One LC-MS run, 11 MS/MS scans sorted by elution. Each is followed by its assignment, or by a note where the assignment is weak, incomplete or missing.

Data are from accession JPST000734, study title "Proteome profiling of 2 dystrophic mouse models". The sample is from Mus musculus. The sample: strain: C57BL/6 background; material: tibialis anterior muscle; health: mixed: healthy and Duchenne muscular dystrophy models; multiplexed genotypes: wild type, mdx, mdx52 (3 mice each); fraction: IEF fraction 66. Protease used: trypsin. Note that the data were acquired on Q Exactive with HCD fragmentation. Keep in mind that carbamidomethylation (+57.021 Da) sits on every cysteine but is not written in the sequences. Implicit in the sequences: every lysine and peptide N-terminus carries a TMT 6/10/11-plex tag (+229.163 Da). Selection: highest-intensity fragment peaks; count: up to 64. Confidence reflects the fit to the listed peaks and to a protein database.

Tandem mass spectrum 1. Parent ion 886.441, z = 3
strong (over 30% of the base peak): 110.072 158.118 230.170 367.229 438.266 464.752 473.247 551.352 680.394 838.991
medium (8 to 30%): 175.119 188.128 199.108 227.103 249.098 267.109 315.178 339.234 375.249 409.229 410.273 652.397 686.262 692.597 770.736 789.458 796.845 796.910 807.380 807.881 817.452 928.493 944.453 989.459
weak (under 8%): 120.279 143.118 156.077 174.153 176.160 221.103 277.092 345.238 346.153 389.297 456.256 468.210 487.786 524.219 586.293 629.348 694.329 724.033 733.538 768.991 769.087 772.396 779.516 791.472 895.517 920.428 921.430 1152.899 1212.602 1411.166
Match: HALEHPEPESEQN(deam)GLERPGSGR with an M+1 precursor
Confidence: fairly confident
Other candidates: nothing close
Backbone bonds with an ion: 11 of 21
Species: Mus musculus
Precursor neutral mass: 2656.301 Da (M+1 peak)
Stretches of unproven order: P6-E9, S10-E11, Q12-N13, G14-E16, P18-G21
Ions assigned: imm H at 110.07 | y(1) at 175.12 | internal-PE-28 at 199.11 | internal-PE at 227.10 | whole tag at 230.17 | internal-EH-18 at 249.10 | internal-EH at 267.11 | y(6)(2+) at 315.18 | a(1) at 339.23 | b(1) at 367.23 | b(5)(2+) at 409.23 | a(2) at 410.27 | b(2) at 438.27 | internal-GLER at 456.26 | y(9)(2+) at 464.75 | y(5) at 473.25 | b(3) at 551.35 | y(11)(2+) at 586.29 | y(6) at 629.35 | a(4) at 652.40 | b(4) at 680.39 | internal-PESEQN(deam) at 686.26 | y(13)(2+) at 694.33 | a(5) at 789.46 | b(5) at 817.45 | y(17)(2+) at 920.43 | y(9) at 928.49

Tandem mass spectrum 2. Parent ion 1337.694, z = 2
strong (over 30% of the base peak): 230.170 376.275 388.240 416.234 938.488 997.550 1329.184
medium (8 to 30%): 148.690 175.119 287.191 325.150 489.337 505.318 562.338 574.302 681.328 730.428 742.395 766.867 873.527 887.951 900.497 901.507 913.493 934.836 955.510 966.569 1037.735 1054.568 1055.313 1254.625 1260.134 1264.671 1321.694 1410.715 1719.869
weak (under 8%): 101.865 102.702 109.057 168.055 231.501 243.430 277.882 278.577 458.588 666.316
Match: GETGPAGRP(ox)GEVGPP(ox)GPP(ox)GPAGEK
Confidence: leaning
Other candidates: nothing close
Precursor neutral mass: 2673.373 Da
Ions assigned: whole tag at 230.17 | b(1) at 287.19 | internal-GPP(ox)G at 325.15 | y(1) at 376.28 | a(2) at 388.24 | b(2) at 416.23 | y(2) at 505.32 | y(3) at 562.34 | b(4) at 574.30 | y(5) at 730.43 | b(6) at 742.40 | b(17)(2+) at 887.95 | y(7) at 900.50 | y(17)(2+) at 938.49 | b(8) at 955.51 | y(8) at 997.55 | y(9) at 1054.57 | b(11) at 1254.63 | y(11) at 1264.67 | y(12) at 1321.69 | prec-17(2+) at 1329.18 | b(13) at 1410.72 | y(16) at 1719.87

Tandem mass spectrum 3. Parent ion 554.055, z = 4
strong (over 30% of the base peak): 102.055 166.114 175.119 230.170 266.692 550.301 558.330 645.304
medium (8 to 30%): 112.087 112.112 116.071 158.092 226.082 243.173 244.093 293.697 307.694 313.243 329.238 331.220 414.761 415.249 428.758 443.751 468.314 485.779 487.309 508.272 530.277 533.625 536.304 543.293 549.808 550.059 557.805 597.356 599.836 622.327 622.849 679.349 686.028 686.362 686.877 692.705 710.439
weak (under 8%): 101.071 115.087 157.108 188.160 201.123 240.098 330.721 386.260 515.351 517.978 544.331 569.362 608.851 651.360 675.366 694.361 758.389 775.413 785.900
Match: VRELENEVEN(-nh3)EQKR
Confidence: leaning
Other candidates: nothing close
Precursor neutral mass: 2212.191 Da
Ions assigned: imm Q at 101.07 | imm E at 102.06 | imm R-17 at 112.09 | y(1)-18 at 157.11 | y(1)-17 at 158.09 | y(1) at 175.12 | whole tag at 230.17 | b(2)(2+) at 243.17 | y(2)(2+) at 266.69 | b(3)(2+) at 307.69 | b(1) at 329.24 | y(3)(2+) at 330.72 | b(5)(2+) at 428.76 | y(5)(2+) at 443.75 | b(2)-17 at 468.31 | b(6)(2+) at 485.78 | y(6)(2+) at 508.27 | y(2)-17 at 515.35 | b(7)(2+) at 550.30 | y(7)(2+) at 557.81 | b(3)-17 at 597.36 | b(8)(2+) at 599.84 | y(8)(2+) at 622.33 | y(9)(2+) at 679.35 | b(4)-17 at 710.44

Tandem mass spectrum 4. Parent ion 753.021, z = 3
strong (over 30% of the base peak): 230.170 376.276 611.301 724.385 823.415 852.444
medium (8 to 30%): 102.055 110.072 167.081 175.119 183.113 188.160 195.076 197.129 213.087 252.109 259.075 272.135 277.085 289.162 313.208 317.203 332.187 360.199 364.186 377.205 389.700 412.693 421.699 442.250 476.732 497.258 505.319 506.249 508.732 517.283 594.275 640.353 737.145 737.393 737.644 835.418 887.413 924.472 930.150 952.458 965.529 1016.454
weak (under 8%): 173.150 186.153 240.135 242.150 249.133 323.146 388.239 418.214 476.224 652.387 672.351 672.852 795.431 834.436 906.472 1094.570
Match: M(ox)EGD(-h2o)LNEMEIQLNHSNR
Confidence: tentative
Other candidates: nothing close
Precursor neutral mass: 2256.041 Da
Ions assigned: imm E at 102.06 | imm H at 110.07 | y(1) at 175.12 | whole tag at 230.17 | y(2)-17 at 272.14 | y(2) at 289.16 | b(1) at 377.21 | b(2)-64 at 442.25 | b(2) at 506.25 | b(6)-64 at 823.42 | b(6) at 887.41 | b(7)-64 at 952.46 | b(7) at 1016.45

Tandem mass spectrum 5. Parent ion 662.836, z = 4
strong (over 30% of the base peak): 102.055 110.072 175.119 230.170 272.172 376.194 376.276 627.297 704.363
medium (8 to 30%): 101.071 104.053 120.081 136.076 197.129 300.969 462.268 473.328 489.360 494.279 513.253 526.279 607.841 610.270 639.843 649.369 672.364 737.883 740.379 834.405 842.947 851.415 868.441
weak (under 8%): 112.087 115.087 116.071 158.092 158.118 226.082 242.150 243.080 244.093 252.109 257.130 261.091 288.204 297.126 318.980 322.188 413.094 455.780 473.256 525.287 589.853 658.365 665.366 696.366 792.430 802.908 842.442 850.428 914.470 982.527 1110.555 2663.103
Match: KM(diox)EGDLNEMEIQLNHSNR
Confidence: fairly confident
Other candidates: nothing close
Backbone bonds with an ion: 10 of 17
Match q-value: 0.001
Precursor neutral mass: 2647.315 Da
Stretches of unproven order: K1-D5, L6-N7, M9-E10, S16-N17
Ions assigned: imm Q at 101.07 | imm E at 102.06 | imm M at 104.05 | imm H at 110.07 | imm R-17 at 112.09 | y(1)-17 at 158.09 | y(1) at 175.12 | whole tag at 230.17 | y(4)(2+) at 257.13 | y(3) at 376.19 | y(4) at 513.25 | b(5)(2+) at 526.28 | y(5)-17 at 610.27 | y(5) at 627.30 | b(7)(2+) at 639.84 | b(8)(2+) at 704.36 | y(6) at 740.38 | b(10)(2+) at 834.41 | y(7)-18 at 850.43 | y(7)-17 at 851.42 | y(7) at 868.44

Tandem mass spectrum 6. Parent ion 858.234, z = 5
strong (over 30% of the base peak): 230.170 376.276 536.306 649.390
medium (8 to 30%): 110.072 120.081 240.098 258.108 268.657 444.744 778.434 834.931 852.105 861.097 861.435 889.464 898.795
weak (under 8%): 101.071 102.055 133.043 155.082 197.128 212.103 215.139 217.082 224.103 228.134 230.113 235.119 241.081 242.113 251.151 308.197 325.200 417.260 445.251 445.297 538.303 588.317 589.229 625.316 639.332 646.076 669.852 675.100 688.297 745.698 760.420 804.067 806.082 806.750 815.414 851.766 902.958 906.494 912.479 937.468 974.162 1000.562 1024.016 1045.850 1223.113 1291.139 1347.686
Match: RESEKENYLSEHCP(ox)PLHIPGSMSEVQELCK
Confidence: doubtful
Other candidates: RESEKENYLSEHCPP(ox)LHIPGSMSEVQELCK - doubtful; RESEKENYLSEH(ox)CPPLHIPGSMSEVQELCK - doubtful; RESEKENYLSEHCPPLH(ox)IPGSMSEVQELCK - doubtful
Positional isomers that this scan does not fully resolve.
Precursor neutral mass: 4286.134 Da
Ions assigned, taking the likeliest candidate: imm Q at 101.07 | imm E at 102.06 | imm H at 110.07 | imm C(cam) at 133.04 | internal-PG at 155.08 | internal-ES at 217.08 | internal-PGS-18 at 224.10 | internal-VQ at 228.13 | internal-QE-28 at 230.11 | whole tag at 230.17 | internal-QE-18 at 240.10 | internal-PGS at 242.11 | internal-LH at 251.15 | internal-QE at 258.11 | y(2)(2+) at 268.66 | y(3)(2+) at 325.20 | y(1) at 376.28 | y(5)-18(2+) at 444.74 | y(2) at 536.31 | internal-PGSMSE at 589.23 | y(3) at 649.39 | y(4)-18 at 760.42 | y(4) at 778.43 | b(16)(3+) at 815.41 | b(17)(3+) at 861.10 | b(17)(3+)+i at 861.44 | y(5)-17 at 889.46 | b(18)(3+) at 898.80 | y(5) at 906.49 | b(11)(2+) at 912.48 | b(17)(2+) at 1291.14 | b(18)(2+) at 1347.69

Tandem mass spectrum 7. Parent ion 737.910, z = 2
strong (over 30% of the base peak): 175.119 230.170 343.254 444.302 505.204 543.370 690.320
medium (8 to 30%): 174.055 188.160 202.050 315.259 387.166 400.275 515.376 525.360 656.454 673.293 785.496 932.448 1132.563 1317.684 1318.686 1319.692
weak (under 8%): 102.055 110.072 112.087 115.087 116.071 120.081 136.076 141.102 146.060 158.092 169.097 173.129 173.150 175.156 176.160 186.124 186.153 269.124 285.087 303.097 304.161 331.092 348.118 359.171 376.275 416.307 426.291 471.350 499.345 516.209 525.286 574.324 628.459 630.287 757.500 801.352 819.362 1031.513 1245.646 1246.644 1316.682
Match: LTVIEPAW(diox)ER
Confidence: fairly confident
Other candidates: nothing close
Backbone bonds with an ion: 7 of 9
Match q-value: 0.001
Species: Mus musculus
Precursor neutral mass: 1473.805 Da
Stretches of unproven order: P6-W8
Ions assigned: imm E at 102.06 | imm R-17 at 112.09 | internal-PA-28 at 141.10 | y(1)-17 at 158.09 | internal-PA at 169.10 | y(1) at 175.12 | whole tag at 230.17 | y(2) at 304.16 | a(1) at 315.26 | b(1) at 343.25 | internal-W(diox)E at 348.12 | internal-PAW(diox) at 387.17 | a(2) at 416.31 | b(2)-18 at 426.29 | b(2) at 444.30 | y(3)-17 at 505.20 | a(3) at 515.38 | internal-EPAW(diox) at 516.21 | b(3)-18 at 525.36 | b(3) at 543.37 | a(4) at 628.46 | b(4) at 656.45 | y(5)-17 at 673.29 | y(5) at 690.32 | a(5) at 757.50 | b(5) at 785.50 | y(6)-18 at 801.35 | y(6) at 819.36 | y(7) at 932.45 | y(8) at 1031.51 | y(9) at 1132.56

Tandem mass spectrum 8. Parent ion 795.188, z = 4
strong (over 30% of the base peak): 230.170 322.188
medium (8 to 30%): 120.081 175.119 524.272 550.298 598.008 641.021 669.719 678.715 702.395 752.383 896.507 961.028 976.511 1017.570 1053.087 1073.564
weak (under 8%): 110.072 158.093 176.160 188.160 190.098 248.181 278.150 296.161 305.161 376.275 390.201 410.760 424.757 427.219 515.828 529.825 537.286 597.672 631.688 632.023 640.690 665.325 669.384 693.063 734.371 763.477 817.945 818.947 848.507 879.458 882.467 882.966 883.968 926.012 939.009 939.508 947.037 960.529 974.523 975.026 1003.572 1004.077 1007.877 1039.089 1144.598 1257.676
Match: CTKPITCKDELAPPTLDLDFR
Confidence: confident
Other candidates: nothing close
Backbone bonds with an ion: 13 of 20
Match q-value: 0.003
Species: Mus musculus
Precursor neutral mass: 3176.723 Da
Stretches of unproven order: T2-K3, P4-I5, T6-D9, T15-L16, L18-D19
Ions assigned: imm F at 120.08 | y(1)-17 at 158.09 | y(1) at 175.12 | whole tag at 230.17 | internal-PPT-18 at 278.15 | internal-PPT at 296.16 | y(2)-17 at 305.16 | y(2) at 322.19 | b(1) at 390.20 | b(3)(2+) at 424.76 | internal-PTLD at 427.22 | internal-PPTLD at 524.27 | b(5)(2+) at 529.83 | y(9)(2+) at 537.29 | y(4) at 550.30 | b(9)(3+) at 598.01 | b(10)(3+) at 641.02 | y(5) at 665.33 | b(11)(3+) at 678.72 | b(12)(3+) at 702.40 | internal-TCKD at 734.37 | b(3) at 848.51 | y(7) at 879.46 | b(9)(2+) at 896.51 | b(10)(2+) at 961.03 | y(8) at 976.51 | b(11)(2+) at 1017.57 | b(12)(2+) at 1053.09 | y(9) at 1073.56 | y(10) at 1144.60 | y(11) at 1257.68

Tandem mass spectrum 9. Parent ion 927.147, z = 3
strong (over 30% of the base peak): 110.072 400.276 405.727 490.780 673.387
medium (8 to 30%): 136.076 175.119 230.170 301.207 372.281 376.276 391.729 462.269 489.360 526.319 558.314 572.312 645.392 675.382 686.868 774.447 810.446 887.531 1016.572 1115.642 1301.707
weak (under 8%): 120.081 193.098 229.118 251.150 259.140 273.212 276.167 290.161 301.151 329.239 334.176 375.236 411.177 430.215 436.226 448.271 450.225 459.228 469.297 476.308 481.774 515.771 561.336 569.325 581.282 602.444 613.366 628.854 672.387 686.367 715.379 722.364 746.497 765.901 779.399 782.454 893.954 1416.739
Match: AVCGFH(ox)LGYLDGEVELVNSVVTR
Confidence: leaning
Other candidates: nothing close
Precursor neutral mass: 2778.419 Da
Ions assigned: imm H at 110.07 | imm F at 120.08 | imm Y at 136.08 | y(1) at 175.12 | internal-LD at 229.12 | whole tag at 230.17 | y(2)-17 at 259.14 | a(1) at 273.21 | y(2) at 276.17 | internal-VNS at 301.15 | b(1) at 301.21 | internal-LGY at 334.18 | a(2) at 372.28 | y(3) at 375.24 | b(2) at 400.28 | b(6)-18(2+) at 450.23 | b(6)(2+) at 459.23 | b(7)(2+) at 515.77 | y(5) at 561.34 | y(6) at 675.38 | y(7) at 774.45 | y(8) at 887.53 | y(9) at 1016.57 | y(10) at 1115.64 | y(12) at 1301.71 | y(13) at 1416.74

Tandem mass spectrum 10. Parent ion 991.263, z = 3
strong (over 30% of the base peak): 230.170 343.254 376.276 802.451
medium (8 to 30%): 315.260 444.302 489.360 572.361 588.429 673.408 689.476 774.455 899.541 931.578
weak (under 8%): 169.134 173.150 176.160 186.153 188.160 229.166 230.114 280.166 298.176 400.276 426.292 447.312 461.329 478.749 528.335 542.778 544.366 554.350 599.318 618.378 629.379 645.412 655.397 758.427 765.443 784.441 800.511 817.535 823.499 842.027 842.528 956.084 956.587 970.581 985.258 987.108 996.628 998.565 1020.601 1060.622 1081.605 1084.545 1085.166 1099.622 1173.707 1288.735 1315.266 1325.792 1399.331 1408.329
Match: LTQTEPVTLIKDIENQTVLK with an M+1 precursor
Confidence: confident
Other candidates: nothing close
Backbone bonds with an ion: 17 of 19
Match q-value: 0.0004
Species: Mus musculus
Precursor neutral mass: 2970.767 Da (M+1 peak)
Stretches of unproven order: P6-V7
Ions assigned: internal-TQ at 230.11 | whole tag at 230.17 | internal-PVT-18 at 280.17 | internal-PVT at 298.18 | a(1) at 315.26 | b(1) at 343.25 | y(1) at 376.28 | b(2)-18 at 426.29 | b(2) at 444.30 | y(2) at 489.36 | a(3) at 544.37 | b(3)-18 at 554.35 | b(3) at 572.36 | y(3) at 588.43 | a(4) at 645.41 | b(4)-18 at 655.40 | b(4) at 673.41 | y(4) at 689.48 | a(5) at 774.46 | b(5)-18 at 784.44 | y(5)-17 at 800.51 | b(5) at 802.45 | y(5) at 817.54 | y(10)(2+) at 823.50 | b(11)(2+) at 842.03 | b(11)(2+)+i at 842.53 | b(12)(2+) at 899.54 | y(6) at 931.58 | b(13)(2+) at 956.08 | b(13)(2+)+i at 956.59 | a(7) at 970.58 | prec-17(3+) at 985.26 | y(13)(2+) at 987.11 | b(7) at 998.57 | b(14)(2+) at 1020.60 | y(7) at 1060.62 | b(8)-18 at 1081.61 | y(15)(2+) at 1085.17 | b(8) at 1099.62 | y(8) at 1173.71 | y(9) at 1288.74 | b(10) at 1325.79

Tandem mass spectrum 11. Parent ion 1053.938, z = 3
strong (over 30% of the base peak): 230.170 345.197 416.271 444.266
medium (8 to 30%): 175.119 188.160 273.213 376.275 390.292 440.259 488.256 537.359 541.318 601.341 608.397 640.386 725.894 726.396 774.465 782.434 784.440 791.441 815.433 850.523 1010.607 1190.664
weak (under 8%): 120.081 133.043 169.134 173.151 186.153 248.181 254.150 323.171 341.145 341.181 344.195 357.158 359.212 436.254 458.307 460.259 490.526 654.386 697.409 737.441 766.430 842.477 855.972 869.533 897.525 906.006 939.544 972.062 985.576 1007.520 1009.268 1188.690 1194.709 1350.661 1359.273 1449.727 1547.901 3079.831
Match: no confident match
Precursor neutral mass: 3158.792 Da